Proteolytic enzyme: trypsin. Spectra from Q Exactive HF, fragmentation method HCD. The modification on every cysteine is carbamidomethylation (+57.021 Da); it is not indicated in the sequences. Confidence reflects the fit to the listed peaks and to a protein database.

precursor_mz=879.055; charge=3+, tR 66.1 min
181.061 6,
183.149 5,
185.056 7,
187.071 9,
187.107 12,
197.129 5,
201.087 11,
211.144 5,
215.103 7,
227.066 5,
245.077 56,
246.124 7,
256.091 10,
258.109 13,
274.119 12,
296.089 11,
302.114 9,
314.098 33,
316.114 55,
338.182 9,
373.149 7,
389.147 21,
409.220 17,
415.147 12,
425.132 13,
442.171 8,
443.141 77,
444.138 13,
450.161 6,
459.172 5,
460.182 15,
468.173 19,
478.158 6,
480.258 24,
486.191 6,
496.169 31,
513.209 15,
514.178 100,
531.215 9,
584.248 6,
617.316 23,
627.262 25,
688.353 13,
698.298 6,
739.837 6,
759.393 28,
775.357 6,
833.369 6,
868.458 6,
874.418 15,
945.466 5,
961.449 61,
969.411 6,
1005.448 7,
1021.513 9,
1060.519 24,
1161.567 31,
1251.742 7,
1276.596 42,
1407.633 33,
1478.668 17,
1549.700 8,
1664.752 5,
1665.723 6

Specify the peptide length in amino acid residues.
Number of residues: 25.

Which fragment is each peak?
338.182 -> y2 | 409.220 -> y3 | 480.258 -> y4 | 617.316 -> y5 | 688.353 -> y6 | 759.393 -> y7 | 874.418 -> y8 | 961.449 -> y9 | 1060.519 -> y10 | 1161.567 -> y11 | 1276.596 -> y12 | 1407.633 -> y13 | 1478.668 -> y14 | 739.837 -> y14^2+ | 1549.700 -> y15 | 775.357 -> y15^2+ | 314.098 -> b3 | 443.141 -> b4 | 514.178 -> b5 | 627.262 -> b6 | 698.298 -> b7 | 181.061 -> b2-18 | 296.089 -> b3-18 | 425.132 -> b4-18 | 496.169 -> b5-18 | 415.147 -> a4 | 187.071 -> DA internal | 187.107 -> VS internal | 201.087 -> EA internal | 227.066 -> DE-18 internal | 245.077 -> DE internal | 246.124 -> SW-28 internal | 258.109 -> DAA internal | 274.119 -> SW internal | 302.114 -> WD internal | 316.114 -> DEA internal | 373.149 -> WDA internal | 389.147 -> SWD internal | 460.182 -> ASWD internal

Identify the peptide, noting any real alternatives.
[Gln->pyro-Glu]-QSDEALASWDAAMDTVSDAAHAAYR
Match confidence: 99%

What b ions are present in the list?
b3, b4, b5, b6 and b7.

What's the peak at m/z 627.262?
Identity of m/z 627.262: b6 - the first 6 residues (QSDEAL), charge 1+.

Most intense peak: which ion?
Peak m/z 514.178 -> b5: the first 5 residues (QSDEA), charge 1+.

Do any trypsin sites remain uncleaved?
There are none.